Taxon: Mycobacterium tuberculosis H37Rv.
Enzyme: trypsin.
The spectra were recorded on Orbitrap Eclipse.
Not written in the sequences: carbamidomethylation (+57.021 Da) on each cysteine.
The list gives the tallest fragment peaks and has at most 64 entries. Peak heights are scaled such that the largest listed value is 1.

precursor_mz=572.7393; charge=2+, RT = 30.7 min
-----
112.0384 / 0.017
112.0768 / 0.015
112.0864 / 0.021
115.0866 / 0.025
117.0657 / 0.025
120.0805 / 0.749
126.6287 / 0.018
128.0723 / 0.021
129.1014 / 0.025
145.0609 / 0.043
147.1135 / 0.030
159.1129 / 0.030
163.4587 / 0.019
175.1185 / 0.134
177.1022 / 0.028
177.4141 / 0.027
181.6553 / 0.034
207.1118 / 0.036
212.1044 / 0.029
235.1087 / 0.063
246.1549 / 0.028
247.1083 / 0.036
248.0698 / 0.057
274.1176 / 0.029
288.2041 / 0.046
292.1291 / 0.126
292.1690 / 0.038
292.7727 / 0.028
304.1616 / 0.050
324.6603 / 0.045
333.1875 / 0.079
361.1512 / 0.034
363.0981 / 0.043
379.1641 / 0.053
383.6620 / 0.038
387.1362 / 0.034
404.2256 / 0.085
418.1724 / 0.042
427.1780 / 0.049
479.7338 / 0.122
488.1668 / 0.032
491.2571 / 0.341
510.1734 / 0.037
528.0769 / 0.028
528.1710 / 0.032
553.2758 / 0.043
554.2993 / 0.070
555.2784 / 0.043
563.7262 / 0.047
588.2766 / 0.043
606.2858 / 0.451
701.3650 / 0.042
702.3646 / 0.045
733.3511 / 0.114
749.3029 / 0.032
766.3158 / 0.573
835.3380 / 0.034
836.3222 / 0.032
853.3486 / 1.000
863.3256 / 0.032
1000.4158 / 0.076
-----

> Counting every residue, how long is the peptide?
Residue count: 11.

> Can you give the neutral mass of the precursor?
The expression (m/z − 1.00728) × 2 evaluates to 1143.464 Da.

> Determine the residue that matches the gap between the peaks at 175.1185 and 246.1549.
The gap amounts to 71.0364; the matching residue is alanine (A) at residue mass 71.0371.

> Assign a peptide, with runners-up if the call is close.
SGFSCDSASAR (confidence 99%)

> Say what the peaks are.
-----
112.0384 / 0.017 [?]
112.0768 / 0.015 [?]
112.0864 / 0.021 [R-NH3 immonium]
115.0866 / 0.025 [?]
117.0657 / 0.025 [a(2)]
120.0805 / 0.749 [F immonium]
126.6287 / 0.018 [?]
128.0723 / 0.021 [?]
129.1014 / 0.025 [?]
145.0609 / 0.043 [b(2)]
147.1135 / 0.030 [?]
159.1129 / 0.030 [?]
163.4587 / 0.019 [?]
175.1185 / 0.134 [y(1)]
177.1022 / 0.028 [?]
177.4141 / 0.027 [?]
181.6553 / 0.034 [?]
207.1118 / 0.036 [internal-FS-CO]
212.1044 / 0.029 [?]
235.1087 / 0.063 [internal-FS]
246.1549 / 0.028 [y(2)]
247.1083 / 0.036 [?]
248.0698 / 0.057 [internal-SC]
274.1176 / 0.029 [b(3)-H2O]
288.2041 / 0.046 [?]
292.1291 / 0.126 [b(3)]
292.1690 / 0.038 [?]
292.7727 / 0.028 [?]
304.1616 / 0.050 [?]
324.6603 / 0.045 [?]
333.1875 / 0.079 [y(3)]
361.1512 / 0.034 [b(4)-H2O]
363.0981 / 0.043 [internal-SCD]
379.1641 / 0.053 [b(4)]
383.6620 / 0.038 [y(7) 2+]
387.1362 / 0.034 [?]
404.2256 / 0.085 [y(4)]
418.1724 / 0.042 [y(8)-H2O 2+]
427.1780 / 0.049 [y(8) 2+]
479.7338 / 0.122 [?]
488.1668 / 0.032 [?]
491.2571 / 0.341 [y(5)]
510.1734 / 0.037 [?]
528.0769 / 0.028 [?]
528.1710 / 0.032 [?]
553.2758 / 0.043 [?]
554.2993 / 0.070 [?]
555.2784 / 0.043 [?]
563.7262 / 0.047 [?]
588.2766 / 0.043 [y(6)-H2O]
606.2858 / 0.451 [y(6)]
701.3650 / 0.042 [?]
702.3646 / 0.045 [?]
733.3511 / 0.114 [?]
749.3029 / 0.032 [?]
766.3158 / 0.573 [y(7)]
835.3380 / 0.034 [y(8)-H2O]
836.3222 / 0.032 [y(8)-NH3]
853.3486 / 1.000 [y(8)]
863.3256 / 0.032 [?]
1000.4158 / 0.076 [y(9)]
-----

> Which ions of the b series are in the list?
b2, b3 and b4.

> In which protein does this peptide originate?
Peptidase M20 dimerisation domain-containing protein (Rv2522c, I6X4J0), residues 12 to 22.

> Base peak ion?
m/z 853.3486 is labelled y(8), which refers to the last 8 residues (SCDSASAR), charge 1+.